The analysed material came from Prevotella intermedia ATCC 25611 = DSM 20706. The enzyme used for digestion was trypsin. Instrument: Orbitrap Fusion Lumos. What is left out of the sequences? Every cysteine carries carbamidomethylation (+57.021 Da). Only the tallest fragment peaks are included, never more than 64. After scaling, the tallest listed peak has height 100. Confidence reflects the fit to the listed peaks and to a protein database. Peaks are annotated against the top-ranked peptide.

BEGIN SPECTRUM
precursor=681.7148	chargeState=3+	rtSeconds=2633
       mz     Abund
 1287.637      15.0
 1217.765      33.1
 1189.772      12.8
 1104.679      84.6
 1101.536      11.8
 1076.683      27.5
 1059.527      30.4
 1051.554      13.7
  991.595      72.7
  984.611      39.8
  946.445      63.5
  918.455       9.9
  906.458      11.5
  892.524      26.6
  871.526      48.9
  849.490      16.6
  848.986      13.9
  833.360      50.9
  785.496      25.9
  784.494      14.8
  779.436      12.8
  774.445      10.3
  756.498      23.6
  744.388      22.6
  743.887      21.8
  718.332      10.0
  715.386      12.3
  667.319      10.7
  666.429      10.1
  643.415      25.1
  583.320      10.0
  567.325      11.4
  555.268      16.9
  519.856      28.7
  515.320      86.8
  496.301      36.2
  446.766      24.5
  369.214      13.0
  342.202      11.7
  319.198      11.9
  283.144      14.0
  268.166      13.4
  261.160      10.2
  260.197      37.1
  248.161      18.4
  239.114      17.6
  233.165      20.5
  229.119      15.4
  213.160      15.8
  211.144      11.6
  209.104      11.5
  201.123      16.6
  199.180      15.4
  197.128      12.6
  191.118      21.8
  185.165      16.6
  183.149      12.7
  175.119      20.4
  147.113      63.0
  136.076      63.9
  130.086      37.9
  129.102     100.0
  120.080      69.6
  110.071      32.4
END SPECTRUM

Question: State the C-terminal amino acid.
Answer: K (lysine).

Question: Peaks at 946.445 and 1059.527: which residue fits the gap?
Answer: A difference of 113.082 is observed; it matches leucine or isoleucine (L/I), residue mass 113.084.

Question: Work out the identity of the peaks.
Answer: 147.113 is y1, 248.161 is y2, 319.198 is y3, 515.320 is y5, 643.415 is y6, 756.498 is y7, 871.526 is y8, 984.611 is y9, 848.986 is y15²⁺, 555.268 is b5, 718.332 is b6, 833.360 is b7, 946.445 is b8, 1059.527 is b9, 1287.637 is b11, 129.102 is y1-H2O, 130.086 is y1-NH3, 201.123 is y4-NH3²⁺, 191.118 is a2, 197.128 is int PV, 209.104 is int HA, 229.119 is int DL, 268.166 is int PVA, 342.202 is int DLL, 369.214 is int PVAT, 110.071 is imm(H), 120.080 is imm(F), 136.076 is imm(Y), 849.490 is y15²⁺ isotope

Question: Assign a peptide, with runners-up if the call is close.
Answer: AFQHAYDLLLDIKPVATK
Confidence: 0.99